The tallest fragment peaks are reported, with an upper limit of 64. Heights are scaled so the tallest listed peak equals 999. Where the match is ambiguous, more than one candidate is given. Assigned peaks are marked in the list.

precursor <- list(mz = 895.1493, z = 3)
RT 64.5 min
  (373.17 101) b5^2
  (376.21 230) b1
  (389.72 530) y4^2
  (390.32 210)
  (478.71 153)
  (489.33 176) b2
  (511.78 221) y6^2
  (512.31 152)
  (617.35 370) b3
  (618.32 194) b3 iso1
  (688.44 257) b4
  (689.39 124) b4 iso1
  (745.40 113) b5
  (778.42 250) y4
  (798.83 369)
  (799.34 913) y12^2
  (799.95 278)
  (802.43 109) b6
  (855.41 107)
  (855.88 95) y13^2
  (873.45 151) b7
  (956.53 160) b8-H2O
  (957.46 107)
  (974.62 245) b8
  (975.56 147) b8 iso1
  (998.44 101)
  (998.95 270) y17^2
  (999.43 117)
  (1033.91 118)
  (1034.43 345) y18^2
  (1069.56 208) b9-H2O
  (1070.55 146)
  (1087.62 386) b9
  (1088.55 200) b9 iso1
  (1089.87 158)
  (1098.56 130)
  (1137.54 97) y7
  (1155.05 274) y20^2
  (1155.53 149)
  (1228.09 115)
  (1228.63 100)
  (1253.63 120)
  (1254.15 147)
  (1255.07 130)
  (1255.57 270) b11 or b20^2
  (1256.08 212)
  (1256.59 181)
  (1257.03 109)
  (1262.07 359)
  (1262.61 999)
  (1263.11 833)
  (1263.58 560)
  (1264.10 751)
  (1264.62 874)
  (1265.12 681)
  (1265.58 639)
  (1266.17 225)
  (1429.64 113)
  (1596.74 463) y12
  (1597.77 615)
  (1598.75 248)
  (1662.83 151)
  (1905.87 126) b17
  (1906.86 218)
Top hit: [+304.2071]-ALQAGGATLPAGSFDEDGK[+304.2071]NR
Conf.: 99%
Other candidates: none in contention
Modified residues: a TMTpro tag on the N-terminus and a TMTpro tag on K19 | Elemental formula: C103[13C]14H189N29[15N]4O38 | Calculated monoisotopic mass: 2682.4222 Da | Precursor mass error: +1.4 ppm | Intensity explained: 40% | Cleavages seen: 12 of 20 | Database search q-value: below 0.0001 | Protein match: RND multidrug efflux transporter, Acriflavin resistance protein (KY5_2148c, A0A291Q6M6) | Protein positions: 205-225

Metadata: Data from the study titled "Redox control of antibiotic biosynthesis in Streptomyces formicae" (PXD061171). Source species: Streptomyces formicae. Sample details: material: whole-cell biomass; medium: SFM agar; time: 5 days growth. The sample was digested using trypsin. Fragment spectra were generated by CID and measured on Orbitrap Eclipse. Fragment m/z values are accurate only to about 0.5.